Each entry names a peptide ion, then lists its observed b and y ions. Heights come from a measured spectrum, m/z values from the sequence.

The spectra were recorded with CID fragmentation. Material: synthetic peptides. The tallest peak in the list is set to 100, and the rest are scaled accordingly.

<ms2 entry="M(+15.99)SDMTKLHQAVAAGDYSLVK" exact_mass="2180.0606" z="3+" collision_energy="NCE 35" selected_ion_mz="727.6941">
<peaks>
<pt mass="235.07" height="7" label="b2"/>
<pt mass="246.18" height="3" label="y2"/>
<pt mass="350.10" height="13" label="b3"/>
<pt mass="359.27" height="5" label="y3"/>
<pt mass="391.21" height="4" label="y7^2"/>
<pt mass="412.19" height="3" label="b7^2"/>
<pt mass="446.30" height="4" label="y4"/>
<pt mass="462.25" height="4" label="y9^2"/>
<pt mass="481.14" height="16" label="b4"/>
<pt mass="544.75" height="31" label="b9^2"/>
<pt mass="547.30" height="5" label="y11^2"/>
<pt mass="580.27" height="49" label="b10^2"/>
<pt mass="582.19" height="17" label="b5"/>
<pt mass="609.36" height="28" label="y5"/>
<pt mass="611.33" height="16" label="y12^2"/>
<pt mass="629.80" height="78" label="b11^2"/>
<pt mass="665.32" height="39" label="b12^2"/>
<pt mass="679.86" height="26" label="y13^2"/>
<pt mass="700.84" height="91" label="b13^2"/>
<pt mass="710.28" height="96" label="b6"/>
<pt mass="736.40" height="1" label="y14^2"/>
<pt mass="781.41" height="75" label="y7"/>
<pt mass="786.86" height="26" label="b15^2"/>
<pt mass="800.45" height="8" label="y15^2"/>
<pt mass="823.37" height="13" label="b7"/>
<pt mass="850.97" height="12" label="y16^2"/>
<pt mass="852.45" height="68" label="y8"/>
<pt mass="868.39" height="1" label="b16^2"/>
<pt mass="911.91" height="6" label="b17^2"/>
<pt mass="916.49" height="16" label="y17^2"/>
<pt mass="923.48" height="100" label="y9"/>
<pt mass="960.43" height="28" label="b8"/>
<pt mass="968.45" height="19" label="b18^2"/>
<pt mass="974.00" height="19" label="y18^2"/>
<pt mass="1017.98" height="35" label="b19^2"/>
<pt mass="1022.55" height="48" label="y10"/>
<pt mass="1088.49" height="5" label="b9"/>
<pt mass="1093.59" height="37" label="y11"/>
<pt mass="1159.52" height="1" label="b10"/>
<pt mass="1221.65" height="7" label="y12"/>
<pt mass="1258.59" height="2" label="b11"/>
</peaks>
</ms2>

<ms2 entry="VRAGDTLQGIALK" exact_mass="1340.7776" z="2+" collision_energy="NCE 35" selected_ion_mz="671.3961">
<peaks>
<pt mass="256.18" height="6" label="b2"/>
<pt mass="260.20" height="20" label="y2"/>
<pt mass="315.20" height="1" label="y6^2"/>
<pt mass="327.21" height="4" label="b3"/>
<pt mass="331.23" height="30" label="y3"/>
<pt mass="357.20" height="1" label="b7^2"/>
<pt mass="384.24" height="4" label="b4"/>
<pt mass="421.23" height="1" label="b8^2"/>
<pt mass="422.27" height="1" label="y8^2"/>
<pt mass="444.32" height="6" label="y4"/>
<pt mass="449.74" height="18" label="b9^2"/>
<pt mass="479.78" height="1" label="y9^2"/>
<pt mass="499.26" height="95" label="b5"/>
<pt mass="501.34" height="22" label="y5"/>
<pt mass="506.28" height="19" label="b10^2"/>
<pt mass="508.29" height="1" label="y10^2"/>
<pt mass="541.80" height="19" label="b11^2"/>
<pt mass="598.34" height="8" label="b12^2"/>
<pt mass="600.31" height="11" label="b6"/>
<pt mass="621.86" height="11" label="y12^2"/>
<pt mass="629.40" height="7" label="y6"/>
<pt mass="713.39" height="13" label="b7"/>
<pt mass="742.48" height="9" label="y7"/>
<pt mass="841.45" height="36" label="b8"/>
<pt mass="843.53" height="95" label="y8"/>
<pt mass="898.47" height="39" label="b9"/>
<pt mass="958.56" height="3" label="y9"/>
<pt mass="1011.56" height="77" label="b10"/>
<pt mass="1015.58" height="6" label="y10"/>
<pt mass="1082.60" height="100" label="b11"/>
<pt mass="1086.62" height="31" label="y11"/>
<pt mass="1195.68" height="71" label="b12"/>
</peaks>
</ms2>

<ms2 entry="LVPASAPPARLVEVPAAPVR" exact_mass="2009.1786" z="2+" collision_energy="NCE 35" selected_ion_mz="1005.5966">
<peaks>
<pt mass="310.21" height="1" label="b3"/>
<pt mass="371.24" height="4" label="y3"/>
<pt mass="381.25" height="2" label="b4"/>
<pt mass="442.28" height="7" label="y4"/>
<pt mass="468.28" height="1" label="b5"/>
<pt mass="513.31" height="3" label="y5"/>
<pt mass="537.33" height="1" label="b11^2"/>
<pt mass="539.32" height="3" label="b6"/>
<pt mass="603.87" height="2" label="y11^2"/>
<pt mass="610.37" height="22" label="y6"/>
<pt mass="636.37" height="1" label="b7"/>
<pt mass="639.39" height="2" label="y12^2"/>
<pt mass="651.38" height="1" label="b13^2"/>
<pt mass="687.91" height="2" label="y13^2"/>
<pt mass="709.44" height="93" label="y7"/>
<pt mass="733.42" height="1" label="b8"/>
<pt mass="736.44" height="32" label="y14^2"/>
<pt mass="749.44" height="2" label="b15^2"/>
<pt mass="771.96" height="10" label="y15^2"/>
<pt mass="804.46" height="2" label="b9"/>
<pt mass="815.48" height="7" label="y16^2"/>
<pt mass="820.48" height="4" label="b17^2"/>
<pt mass="838.48" height="13" label="y8"/>
<pt mass="899.52" height="46" label="y18^2"/>
<pt mass="918.54" height="1" label="b19^2"/>
<pt mass="937.55" height="11" label="y9"/>
<pt mass="949.05" height="5" label="y19^2"/>
<pt mass="960.56" height="10" label="b10"/>
<pt mass="1050.63" height="15" label="y10"/>
<pt mass="1073.65" height="4" label="b11"/>
<pt mass="1172.71" height="6" label="b12"/>
<pt mass="1206.73" height="1" label="y11"/>
<pt mass="1277.77" height="1" label="y12"/>
<pt mass="1301.76" height="100" label="b13"/>
<pt mass="1374.82" height="3" label="y13"/>
<pt mass="1400.83" height="25" label="b14"/>
<pt mass="1471.87" height="3" label="y14"/>
<pt mass="1497.88" height="1" label="b15"/>
<pt mass="1568.92" height="6" label="b16"/>
<pt mass="1629.94" height="1" label="y16"/>
<pt mass="1639.95" height="15" label="b17"/>
<pt mass="1700.98" height="1" label="y17"/>
<pt mass="1737.01" height="1" label="b18"/>
<pt mass="1836.07" height="11" label="b19"/>
<pt mass="1897.10" height="1" label="y19"/>
</peaks>
</ms2>

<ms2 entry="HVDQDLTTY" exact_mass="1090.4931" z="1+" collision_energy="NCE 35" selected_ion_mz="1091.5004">
<peaks>
<pt mass="352.16" height="5" label="b3"/>
<pt mass="384.18" height="1" label="y3"/>
<pt mass="480.22" height="11" label="b4"/>
<pt mass="497.26" height="1" label="y4"/>
<pt mass="595.25" height="49" label="b5"/>
<pt mass="612.29" height="1" label="y5"/>
<pt mass="708.33" height="85" label="b6"/>
<pt mass="740.35" height="7" label="y6"/>
<pt mass="809.38" height="67" label="b7"/>
<pt mass="855.37" height="4" label="y7"/>
<pt mass="910.43" height="100" label="b8"/>
<pt mass="954.44" height="2" label="y8"/>
</peaks>
</ms2>

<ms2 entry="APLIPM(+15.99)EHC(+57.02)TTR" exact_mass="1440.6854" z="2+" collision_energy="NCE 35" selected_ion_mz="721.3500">
<peaks>
<pt mass="276.17" height="3" label="y2"/>
<pt mass="282.18" height="9" label="b3"/>
<pt mass="377.21" height="3" label="y3"/>
<pt mass="395.27" height="19" label="b4"/>
<pt mass="402.18" height="1" label="y6^2"/>
<pt mass="492.32" height="8" label="b5"/>
<pt mass="524.22" height="36" label="y8^2"/>
<pt mass="533.25" height="3" label="b9^2"/>
<pt mass="537.24" height="3" label="y4"/>
<pt mass="580.76" height="20" label="y9^2"/>
<pt mass="637.30" height="11" label="y10^2"/>
<pt mass="639.35" height="60" label="b6"/>
<pt mass="674.30" height="5" label="y5"/>
<pt mass="685.83" height="10" label="y11^2"/>
<pt mass="768.40" height="2" label="b7"/>
<pt mass="803.35" height="4" label="y6"/>
<pt mass="905.45" height="3" label="b8"/>
<pt mass="950.38" height="1" label="y7"/>
<pt mass="1047.43" height="100" label="y8"/>
<pt mass="1065.49" height="4" label="b9"/>
<pt mass="1160.52" height="4" label="y9"/>
<pt mass="1166.53" height="1" label="b10"/>
<pt mass="1267.58" height="4" label="b11"/>
<pt mass="1273.60" height="3" label="y10"/>
</peaks>
</ms2>

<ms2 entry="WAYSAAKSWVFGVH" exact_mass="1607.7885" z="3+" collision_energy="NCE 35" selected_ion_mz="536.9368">
<peaks>
<pt mass="156.08" height="2" label="y1"/>
<pt mass="230.12" height="11" label="y4^2"/>
<pt mass="255.15" height="1" label="y2"/>
<pt mass="258.12" height="19" label="b2"/>
<pt mass="279.66" height="2" label="y5^2"/>
<pt mass="312.17" height="4" label="y3"/>
<pt mass="372.70" height="2" label="y6^2"/>
<pt mass="389.70" height="1" label="b7^2"/>
<pt mass="416.21" height="4" label="y7^2"/>
<pt mass="421.19" height="7" label="b3"/>
<pt mass="433.21" height="1" label="b8^2"/>
<pt mass="459.24" height="23" label="y4"/>
<pt mass="480.26" height="5" label="y8^2"/>
<pt mass="508.22" height="4" label="b4"/>
<pt mass="515.78" height="16" label="y9^2"/>
<pt mass="551.30" height="14" label="y10^2"/>
<pt mass="558.30" height="14" label="y5"/>
<pt mass="575.79" height="3" label="b10^2"/>
<pt mass="579.26" height="1" label="b5"/>
<pt mass="594.81" height="38" label="y11^2"/>
<pt mass="649.32" height="1" label="b11^2"/>
<pt mass="650.29" height="3" label="b6"/>
<pt mass="676.34" height="100" label="y12^2"/>
<pt mass="711.86" height="39" label="y13^2"/>
<pt mass="727.37" height="1" label="b13^2"/>
<pt mass="744.38" height="3" label="y6"/>
<pt mass="778.39" height="2" label="b7"/>
<pt mass="831.41" height="5" label="y7"/>
<pt mass="865.42" height="1" label="b8"/>
<pt mass="959.51" height="1" label="y8"/>
<pt mass="1030.55" height="1" label="y9"/>
<pt mass="1051.50" height="1" label="b9"/>
<pt mass="1101.58" height="1" label="y10"/>
<pt mass="1150.57" height="1" label="b10"/>
<pt mass="1188.62" height="1" label="y11"/>
<pt mass="1354.66" height="1" label="b12"/>
</peaks>
</ms2>

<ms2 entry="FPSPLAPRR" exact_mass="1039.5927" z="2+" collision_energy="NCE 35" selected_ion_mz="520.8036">
<peaks>
<pt mass="175.12" height="23" label="y1"/>
<pt mass="245.13" height="21" label="b2"/>
<pt mass="250.16" height="2" label="y4^2"/>
<pt mass="331.22" height="3" label="y2"/>
<pt mass="332.16" height="17" label="b3"/>
<pt mass="355.23" height="93" label="y6^2"/>
<pt mass="398.74" height="81" label="y7^2"/>
<pt mass="428.27" height="40" label="y3"/>
<pt mass="429.21" height="9" label="b4"/>
<pt mass="447.27" height="100" label="y8^2"/>
<pt mass="499.31" height="39" label="y4"/>
<pt mass="542.30" height="6" label="b5"/>
<pt mass="612.39" height="14" label="y5"/>
<pt mass="613.33" height="22" label="b6"/>
<pt mass="709.45" height="42" label="y6"/>
<pt mass="710.39" height="15" label="b7"/>
<pt mass="796.48" height="27" label="y7"/>
<pt mass="866.49" height="36" label="b8"/>
<pt mass="893.53" height="5" label="y8"/>
</peaks>
</ms2>

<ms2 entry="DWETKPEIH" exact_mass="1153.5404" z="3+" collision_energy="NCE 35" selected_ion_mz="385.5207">
<peaks>
<pt mass="135.08" height="1" label="y2^2"/>
<pt mass="156.08" height="11" label="y1"/>
<pt mass="199.61" height="4" label="y3^2"/>
<pt mass="269.16" height="6" label="y2"/>
<pt mass="302.11" height="36" label="b2"/>
<pt mass="312.18" height="6" label="y5^2"/>
<pt mass="330.65" height="5" label="b5^2"/>
<pt mass="362.70" height="1" label="y6^2"/>
<pt mass="379.18" height="1" label="b6^2"/>
<pt mass="398.20" height="2" label="y3"/>
<pt mass="427.22" height="100" label="y7^2"/>
<pt mass="431.16" height="5" label="b3"/>
<pt mass="443.70" height="3" label="b7^2"/>
<pt mass="495.26" height="27" label="y4"/>
<pt mass="500.24" height="4" label="b8^2"/>
<pt mass="520.26" height="6" label="y8^2"/>
<pt mass="532.20" height="2" label="b4"/>
<pt mass="623.35" height="1" label="y5"/>
<pt mass="660.30" height="1" label="b5"/>
<pt mass="724.40" height="1" label="y6"/>
<pt mass="757.35" height="1" label="b6"/>
<pt mass="853.44" height="1" label="y7"/>
<pt mass="886.39" height="1" label="b7"/>
</peaks>
</ms2>

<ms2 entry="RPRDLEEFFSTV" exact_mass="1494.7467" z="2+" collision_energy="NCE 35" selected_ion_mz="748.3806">
<peaks>
<pt mass="219.13" height="2" label="y2"/>
<pt mass="254.16" height="39" label="b2"/>
<pt mass="306.17" height="3" label="y3"/>
<pt mass="384.21" height="15" label="b6^2"/>
<pt mass="410.26" height="16" label="b3"/>
<pt mass="448.73" height="61" label="b7^2"/>
<pt mass="453.23" height="6" label="y4"/>
<pt mass="522.27" height="37" label="b8^2"/>
<pt mass="525.29" height="80" label="b4"/>
<pt mass="595.80" height="51" label="b9^2"/>
<pt mass="600.30" height="13" label="y5"/>
<pt mass="621.80" height="13" label="y10^2"/>
<pt mass="638.37" height="16" label="b5"/>
<pt mass="639.32" height="56" label="b10^2"/>
<pt mass="670.33" height="2" label="y11^2"/>
<pt mass="689.84" height="100" label="b11^2"/>
<pt mass="729.35" height="6" label="y6"/>
<pt mass="767.42" height="22" label="b6"/>
<pt mass="858.39" height="1" label="y7"/>
<pt mass="896.46" height="18" label="b7"/>
<pt mass="971.47" height="30" label="y8"/>
<pt mass="1043.53" height="5" label="b8"/>
<pt mass="1086.50" height="3" label="y9"/>
<pt mass="1190.60" height="3" label="b9"/>
<pt mass="1242.60" height="40" label="y10"/>
<pt mass="1277.63" height="1" label="b10"/>
<pt mass="1339.65" height="13" label="y11"/>
</peaks>
</ms2>